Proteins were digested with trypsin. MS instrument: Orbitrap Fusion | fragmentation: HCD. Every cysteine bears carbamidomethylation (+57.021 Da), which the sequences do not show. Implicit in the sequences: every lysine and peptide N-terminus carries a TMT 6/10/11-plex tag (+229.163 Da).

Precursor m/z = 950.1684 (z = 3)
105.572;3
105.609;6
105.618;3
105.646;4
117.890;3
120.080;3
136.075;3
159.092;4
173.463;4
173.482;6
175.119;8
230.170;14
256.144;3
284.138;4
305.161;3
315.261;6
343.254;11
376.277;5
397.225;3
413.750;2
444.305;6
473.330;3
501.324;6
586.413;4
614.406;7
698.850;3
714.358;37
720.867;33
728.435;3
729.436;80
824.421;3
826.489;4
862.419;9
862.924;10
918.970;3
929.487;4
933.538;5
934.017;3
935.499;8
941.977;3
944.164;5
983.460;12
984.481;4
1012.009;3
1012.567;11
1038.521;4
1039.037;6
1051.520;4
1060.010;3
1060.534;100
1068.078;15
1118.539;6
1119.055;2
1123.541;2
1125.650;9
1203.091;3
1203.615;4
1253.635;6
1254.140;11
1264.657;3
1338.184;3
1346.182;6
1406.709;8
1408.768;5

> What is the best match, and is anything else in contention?
LTGLDPWLPADTTVRPGDTGAYFR
How sure: 99%
Runners-up: none found

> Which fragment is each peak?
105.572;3 ?
105.609;6 ?
105.618;3 ?
105.646;4 ?
117.890;3 ?
120.080;3 immonium F
136.075;3 immonium Y
159.092;4 immonium W
173.463;4 ?
173.482;6 ?
175.119;8 y1
230.170;14 cleaved tag
256.144;3 internal PW-28
284.138;4 internal PW
305.161;3 y2-17
315.261;6 a1
343.254;11 b1
376.277;5 ?
397.225;3 internal PWL
413.750;2 ?
444.305;6 b2
473.330;3 a3
501.324;6 b3
586.413;4 a4
614.406;7 b4
698.850;3 ?
714.358;37 y6
720.867;33 y13^2
728.435;3 ?
729.436;80 b5
824.421;3 ?
826.489;4 b6
862.419;9 y16^2
862.924;10 y16^2+i
918.970;3 y17^2
929.487;4 ?
933.538;5 ?
934.017;3 ?
935.499;8 ?
941.977;3 ?
944.164;5 prec-18^3
983.460;12 y9
984.481;4 ?
1012.009;3 y18^2
1012.567;11 b7
1038.521;4 ?
1039.037;6 ?
1051.520;4 y19-18^2
1060.010;3 ?
1060.534;100 y19^2
1068.078;15 b18^2
1118.539;6 ?
1119.055;2 ?
1123.541;2 ?
1125.650;9 b8
1203.091;3 y22^2
1203.615;4 ?
1253.635;6 y23^2
1254.140;11 y23^2+i
1264.657;3 ?
1338.184;3 ?
1346.182;6 ?
1406.709;8 ?
1408.768;5 b11